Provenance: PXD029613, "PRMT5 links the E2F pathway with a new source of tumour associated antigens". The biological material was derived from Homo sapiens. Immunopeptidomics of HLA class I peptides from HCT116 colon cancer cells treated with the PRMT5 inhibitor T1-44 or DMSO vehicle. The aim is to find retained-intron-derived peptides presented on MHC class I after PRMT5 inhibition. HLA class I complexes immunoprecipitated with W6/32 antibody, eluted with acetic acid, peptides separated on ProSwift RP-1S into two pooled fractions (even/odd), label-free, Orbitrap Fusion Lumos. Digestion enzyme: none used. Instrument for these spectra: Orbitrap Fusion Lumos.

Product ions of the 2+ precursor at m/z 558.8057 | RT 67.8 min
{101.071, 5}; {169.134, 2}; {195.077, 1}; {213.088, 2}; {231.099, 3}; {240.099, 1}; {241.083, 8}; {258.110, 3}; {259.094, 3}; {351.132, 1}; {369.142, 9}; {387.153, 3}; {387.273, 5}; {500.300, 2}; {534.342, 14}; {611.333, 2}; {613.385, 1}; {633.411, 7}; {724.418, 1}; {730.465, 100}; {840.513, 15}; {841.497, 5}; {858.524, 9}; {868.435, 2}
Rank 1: EEQPVFRLV
Probability correct: 99%
Also possible: none
Precursor error: -0.6 ppm; Explained intensity: 88%; Bonds covered: 5 of 8; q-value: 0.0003
Assigned peaks:
{101.071, 5} (imm Q); {169.134, 2} (none); {195.077, 1} (none); {213.088, 2} (none); {231.099, 3} (a2); {240.099, 1} (int(EQ-H2O)); {241.083, 8} (b2-H2O); {258.110, 3} (int(EQ)); {259.094, 3} (b2); {351.132, 1} (none); {369.142, 9} (b3-H2O); {387.153, 3} (b3); {387.273, 5} (y3); {500.300, 2} (int(PVFR)); {534.342, 14} (y4); {611.333, 2} (none); {613.385, 1} (int(PVFRL)); {633.411, 7} (y5); {724.418, 1} (none); {730.465, 100} (y6); {840.513, 15} (none); {841.497, 5} (y7-NH3); {858.524, 9} (y7); {868.435, 2} (b7-H2O)